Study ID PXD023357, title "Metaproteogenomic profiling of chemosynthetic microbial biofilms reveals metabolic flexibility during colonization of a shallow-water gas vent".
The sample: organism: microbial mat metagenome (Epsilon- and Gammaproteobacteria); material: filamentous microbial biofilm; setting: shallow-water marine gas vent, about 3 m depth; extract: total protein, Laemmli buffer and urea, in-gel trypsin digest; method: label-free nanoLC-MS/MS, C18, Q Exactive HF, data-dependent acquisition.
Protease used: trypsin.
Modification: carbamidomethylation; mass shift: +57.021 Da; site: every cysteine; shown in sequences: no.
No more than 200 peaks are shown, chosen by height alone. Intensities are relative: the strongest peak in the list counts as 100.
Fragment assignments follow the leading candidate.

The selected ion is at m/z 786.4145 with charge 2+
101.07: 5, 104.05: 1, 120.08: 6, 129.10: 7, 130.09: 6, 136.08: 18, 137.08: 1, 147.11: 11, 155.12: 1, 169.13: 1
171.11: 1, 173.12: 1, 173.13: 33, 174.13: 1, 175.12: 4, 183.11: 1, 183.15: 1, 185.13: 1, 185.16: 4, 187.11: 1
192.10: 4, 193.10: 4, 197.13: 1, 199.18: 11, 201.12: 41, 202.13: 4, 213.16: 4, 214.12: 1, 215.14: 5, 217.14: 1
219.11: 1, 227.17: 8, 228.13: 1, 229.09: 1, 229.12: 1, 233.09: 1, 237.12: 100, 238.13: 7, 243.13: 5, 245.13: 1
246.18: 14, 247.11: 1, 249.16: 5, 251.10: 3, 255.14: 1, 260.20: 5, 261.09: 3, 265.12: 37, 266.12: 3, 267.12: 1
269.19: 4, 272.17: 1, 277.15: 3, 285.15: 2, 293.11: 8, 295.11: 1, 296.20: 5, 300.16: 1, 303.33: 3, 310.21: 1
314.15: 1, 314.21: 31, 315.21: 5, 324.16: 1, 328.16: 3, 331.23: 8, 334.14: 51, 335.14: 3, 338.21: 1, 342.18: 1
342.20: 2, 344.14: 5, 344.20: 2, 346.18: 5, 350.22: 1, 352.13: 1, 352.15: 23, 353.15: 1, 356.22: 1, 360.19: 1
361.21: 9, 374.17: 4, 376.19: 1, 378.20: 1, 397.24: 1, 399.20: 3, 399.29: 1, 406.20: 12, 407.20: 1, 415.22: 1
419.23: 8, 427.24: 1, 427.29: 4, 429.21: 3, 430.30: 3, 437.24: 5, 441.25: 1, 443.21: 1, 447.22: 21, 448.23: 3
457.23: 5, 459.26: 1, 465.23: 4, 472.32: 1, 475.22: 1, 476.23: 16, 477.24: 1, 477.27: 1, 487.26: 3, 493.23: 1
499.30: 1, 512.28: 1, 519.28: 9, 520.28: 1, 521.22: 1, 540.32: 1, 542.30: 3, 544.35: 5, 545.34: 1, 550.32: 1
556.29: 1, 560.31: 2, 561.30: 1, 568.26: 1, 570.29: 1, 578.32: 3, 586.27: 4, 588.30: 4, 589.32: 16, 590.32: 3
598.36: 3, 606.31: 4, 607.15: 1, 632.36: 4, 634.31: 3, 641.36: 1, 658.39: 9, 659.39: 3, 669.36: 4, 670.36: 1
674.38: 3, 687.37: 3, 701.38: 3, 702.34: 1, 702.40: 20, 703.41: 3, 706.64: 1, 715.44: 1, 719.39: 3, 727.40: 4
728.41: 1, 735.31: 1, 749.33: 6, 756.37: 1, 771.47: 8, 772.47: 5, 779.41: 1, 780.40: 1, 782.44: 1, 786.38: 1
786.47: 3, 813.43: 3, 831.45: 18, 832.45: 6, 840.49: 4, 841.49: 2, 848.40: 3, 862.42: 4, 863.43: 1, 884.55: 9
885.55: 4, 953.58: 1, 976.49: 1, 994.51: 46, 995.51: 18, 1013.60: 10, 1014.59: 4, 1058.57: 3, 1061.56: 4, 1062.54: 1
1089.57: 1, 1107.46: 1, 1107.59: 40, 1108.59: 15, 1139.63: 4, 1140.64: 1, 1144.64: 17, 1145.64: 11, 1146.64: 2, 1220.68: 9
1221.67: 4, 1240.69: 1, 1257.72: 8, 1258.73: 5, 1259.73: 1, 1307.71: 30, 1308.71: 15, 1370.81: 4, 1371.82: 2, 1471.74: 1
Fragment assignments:
129.10 y1-18
130.09 y1-17
136.08 imm(Y)
137.08 imm(Y) isotope
147.11 y1
199.18 II-28 internal
215.14 EL-28 internal
227.17 II internal
229.12 LD internal
233.09 YS-18 internal
237.12 a2
238.13 a2 isotope
243.13 EL internal
246.18 y2
247.11 b2-18
249.16 IY-28 internal
251.10 YS internal
265.12 b2
266.12 b2 isotope
277.15 IY internal
293.11 YE internal
324.16 a3
334.14 b3-18
335.14 b3-18 isotope
338.21 ELL-18 internal
342.20 LLD internal
344.14 LDD internal
352.15 b3
353.15 b3 isotope
356.22 ELL internal
361.21 y3
406.20 IYE internal
407.20 IYE internal isotope
437.24 a4
443.21 LDDV internal
447.22 b4-18
448.23 b4-18 isotope
457.23 LLDD internal
465.23 b4
476.23 y4
477.24 y4 isotope
477.27 YSII internal
519.28 IIYE internal
520.28 IIYE internal isotope
550.32 a5
560.31 b5-18
578.32 b5
589.32 y5
590.32 y5 isotope
702.40 y6
703.41 y6 isotope
813.43 y7-18
831.45 y7
832.45 y7 isotope
976.49 y8-18
994.51 y8
995.51 y8 isotope
1089.57 y9-18
1107.59 y9
1108.59 y9 isotope
1220.68 y10
1221.67 y10 isotope
1307.71 y11
1308.71 y11 isotope
Top candidate: TYSIIYELLDDVK
Match probability: 99%
Chemical formula: C73H114N14O24; Error: +0.9 ppm; Measured neutral mass: 1570.814 Da
Looks chimeric with: TVIIMELINNVALK [z=2] - b2 201.12, y2 260.20, b3 314.21, y3 331.23, b4 427.29, y4 430.30, y5 544.35, y6 658.39, b6 687.37, y7 771.47, y8 884.55, y9 1013.60, y10 1144.64, b11 1240.69, y11 1257.72, y12 1370.81